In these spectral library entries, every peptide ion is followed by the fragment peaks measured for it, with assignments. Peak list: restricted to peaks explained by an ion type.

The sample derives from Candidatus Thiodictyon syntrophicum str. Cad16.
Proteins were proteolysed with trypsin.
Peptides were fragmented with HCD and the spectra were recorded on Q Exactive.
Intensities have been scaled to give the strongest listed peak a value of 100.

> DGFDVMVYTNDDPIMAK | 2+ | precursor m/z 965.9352
120.081 : 36 Imm-F
129.102 : 8 y1-H2O
130.086 : 4 y1-NH3
136.076 : 4 Imm-Y
147.113 : 10 y1
183.149 : 4 int PI-CO
187.108 : 11 int DV-CO
203.121 : 7 int VM-CO
211.144 : 14 int PI
215.103 : 11 int DV
218.150 : 11 y2
231.116 : 10 int VM
263.103 : 13 int FD
320.124 : 31 b3
342.184 : 3 int PIM
346.143 : 10 int DVM
349.190 : 19 y3
413.220 : 4 int PIMA
417.140 : 11 b4-H2O
419.192 : 9 int GFDV
435.151 : 60 b4
446.151 : 8 int TNDD
506.225 : 16 a5
516.208 : 9 b5-H2O
534.220 : 32 b5
559.327 : 100 y5
637.265 : 9 a6
665.262 : 26 b6
674.355 : 16 y6
764.328 : 13 b7
789.383 : 7 y7
903.427 : 16 y8
1004.475 : 33 y9
1149.520 : 3 y10-H2O
1167.537 : 76 y10
1249.582 : 4 y11-NH3
1266.607 : 34 y11
1397.644 : 38 y12
1496.706 : 8 y13
Probability correct: 98%